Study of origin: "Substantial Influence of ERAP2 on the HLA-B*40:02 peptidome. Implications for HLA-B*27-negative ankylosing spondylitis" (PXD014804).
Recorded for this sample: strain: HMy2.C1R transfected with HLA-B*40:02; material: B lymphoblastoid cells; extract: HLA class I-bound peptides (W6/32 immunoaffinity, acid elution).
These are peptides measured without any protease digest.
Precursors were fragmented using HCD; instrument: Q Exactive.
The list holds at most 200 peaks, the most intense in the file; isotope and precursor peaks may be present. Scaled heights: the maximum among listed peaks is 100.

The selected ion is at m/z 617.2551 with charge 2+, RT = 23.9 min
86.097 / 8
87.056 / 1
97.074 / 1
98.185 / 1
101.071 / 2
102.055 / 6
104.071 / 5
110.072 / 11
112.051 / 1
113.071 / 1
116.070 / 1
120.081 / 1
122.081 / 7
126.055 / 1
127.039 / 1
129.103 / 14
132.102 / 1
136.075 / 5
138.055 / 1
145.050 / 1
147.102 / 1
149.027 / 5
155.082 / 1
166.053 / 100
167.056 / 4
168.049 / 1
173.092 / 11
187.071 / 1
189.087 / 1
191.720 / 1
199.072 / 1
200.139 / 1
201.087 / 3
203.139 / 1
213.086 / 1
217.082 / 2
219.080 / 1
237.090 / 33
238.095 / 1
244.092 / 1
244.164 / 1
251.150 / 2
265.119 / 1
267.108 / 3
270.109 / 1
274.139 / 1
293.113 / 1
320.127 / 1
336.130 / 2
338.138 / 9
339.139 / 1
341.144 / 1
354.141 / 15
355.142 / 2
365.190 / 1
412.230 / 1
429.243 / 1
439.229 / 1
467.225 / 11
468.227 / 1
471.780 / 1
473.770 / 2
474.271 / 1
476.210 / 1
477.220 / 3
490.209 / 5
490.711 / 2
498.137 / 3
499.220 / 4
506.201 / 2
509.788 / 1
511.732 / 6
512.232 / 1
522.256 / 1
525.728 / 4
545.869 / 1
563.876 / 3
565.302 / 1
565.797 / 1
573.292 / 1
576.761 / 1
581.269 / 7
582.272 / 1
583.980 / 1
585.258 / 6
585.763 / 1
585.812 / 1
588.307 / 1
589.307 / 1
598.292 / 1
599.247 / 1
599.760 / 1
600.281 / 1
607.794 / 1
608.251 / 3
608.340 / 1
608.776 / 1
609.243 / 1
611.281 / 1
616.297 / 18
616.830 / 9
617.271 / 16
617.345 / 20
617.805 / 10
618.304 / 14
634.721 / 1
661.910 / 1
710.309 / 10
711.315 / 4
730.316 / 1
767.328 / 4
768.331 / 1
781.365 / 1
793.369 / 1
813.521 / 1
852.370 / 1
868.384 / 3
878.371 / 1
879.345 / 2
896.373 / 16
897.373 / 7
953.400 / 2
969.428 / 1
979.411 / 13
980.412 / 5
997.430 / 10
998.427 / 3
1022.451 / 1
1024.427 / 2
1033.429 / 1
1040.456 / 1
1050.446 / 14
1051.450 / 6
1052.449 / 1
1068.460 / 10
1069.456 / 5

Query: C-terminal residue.
Methionine, symbol M.

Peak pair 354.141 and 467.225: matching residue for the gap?
For a gap of 113.084, the match is leucine or isoleucine (L/I), with residue mass 113.084.

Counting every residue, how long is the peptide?
Peptide length = 11 residues.

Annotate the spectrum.
m/z 166.053: y1 +M(ox)
m/z 237.090: y2 +A
m/z 338.138: y3 +T
m/z 217.082: b2 +SE
m/z 354.141: b3 +H
m/z 467.225: b4 +I
m/z 581.269: b5 +N
m/z 710.309: b6 +E
m/z 767.328: b7 +G
m/z 896.373: b8 +E
m/z 997.430: b9 +T
m/z 499.220: b9(2+)
m/z 1068.460: b10 +A
m/z 173.092: y2-CH4SO
m/z 219.080: y2-H2O
m/z 274.139: y3-CH4SO
m/z 320.127: y3-H2O
m/z 199.072: b2-H2O
m/z 336.130: b3-H2O
m/z 878.371: b8-H2O
m/z 879.345: b8-NH3
m/z 979.411: b9-H2O
m/z 490.209: b9-H2O(2+)
m/z 1050.446: b10-H2O
m/z 525.728: b10-H2O(2+)
m/z 189.087: a2
m/z 439.229: a4
m/z 868.384: a8
m/z 969.428: a9
m/z 585.258: precursor-CH4SO(2+)
m/z 608.251: precursor-H2O(2+)
m/z 187.071: int EG
m/z 244.092: int NE
m/z 251.150: int HI
m/z 267.108: int EH
m/z 365.190: int HIN
m/z 86.097: Imm-L/I
m/z 87.056: Imm-N
m/z 102.055: Imm-E
m/z 110.072: Imm-H
m/z 167.056: y1 13C
m/z 238.095: y2 13C
m/z 339.139: y3 13C
m/z 355.142: b3 13C
m/z 468.227: b4 13C
m/z 490.711: b9-H2O(2+) 13C
m/z 582.272: b5 13C
m/z 585.763: precursor-CH4SO(2+) 13C
m/z 711.315: b6 13C
m/z 768.331: b7 13C
m/z 897.373: b8 13C
m/z 980.412: b9-H2O 13C
m/z 998.427: b9 13C
m/z 1051.450: b10-H2O 13C
m/z 1052.449: b10-H2O 13C2
m/z 1069.456: b10 13C

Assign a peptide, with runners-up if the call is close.
1) SEHINEGETAM(ox) [99%]

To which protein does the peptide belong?
Basigin (BSG, P35613), residues 229 to 239.

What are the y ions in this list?
y1, y2 and y3.

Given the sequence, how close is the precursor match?
Error in ppm: -1.9 (calculated m/z 617.2562).